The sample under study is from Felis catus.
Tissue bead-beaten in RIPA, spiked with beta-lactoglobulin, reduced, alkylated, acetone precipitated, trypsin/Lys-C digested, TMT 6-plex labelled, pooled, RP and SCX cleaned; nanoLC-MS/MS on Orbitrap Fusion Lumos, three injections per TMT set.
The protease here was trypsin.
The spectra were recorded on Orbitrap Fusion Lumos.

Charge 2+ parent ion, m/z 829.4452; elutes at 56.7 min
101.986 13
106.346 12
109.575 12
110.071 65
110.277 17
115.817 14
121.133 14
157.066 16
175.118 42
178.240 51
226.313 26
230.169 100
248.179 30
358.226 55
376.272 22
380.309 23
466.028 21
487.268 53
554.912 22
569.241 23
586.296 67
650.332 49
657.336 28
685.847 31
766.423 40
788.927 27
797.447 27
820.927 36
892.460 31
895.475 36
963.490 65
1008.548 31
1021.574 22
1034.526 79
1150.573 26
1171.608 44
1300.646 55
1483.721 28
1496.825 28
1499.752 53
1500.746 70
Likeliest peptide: [TMT6plex]-QEYLEAAHAAGIR
Estimated confidence: confident, 99%
PTMs: a TMT 6/10/11-plex tag on the N-terminus
Calculated mass: 1656.8787 Da
Precursor mass error: -1.7 ppm
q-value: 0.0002
Protein match: Uridine phosphorylase 1 (UPP1, A0ABI7XSI2)
Species: Felis catus
Order not fixed by the main ion series: none
Fragment assignments:
- 175.118: y1 +R
- 766.423: y8
- 895.475: y9 +E
- 1008.548: y10 +L
- 1300.646: y12 +EY
- 358.226: b1 +[TMT6plex]-Q
- 487.268: b2 +E
- 650.332: b3 +Y
- 892.460: b5 +LE
- 963.490: b6 +A
- 1034.526: b7 +A
- 1171.608: b8 +H
- 586.296: b8++
- 657.336: b10++ +AA
- 685.847: b11++ +G
- 820.927: parent-NH3++
- 110.071: Imm-H
- 230.169: whole tag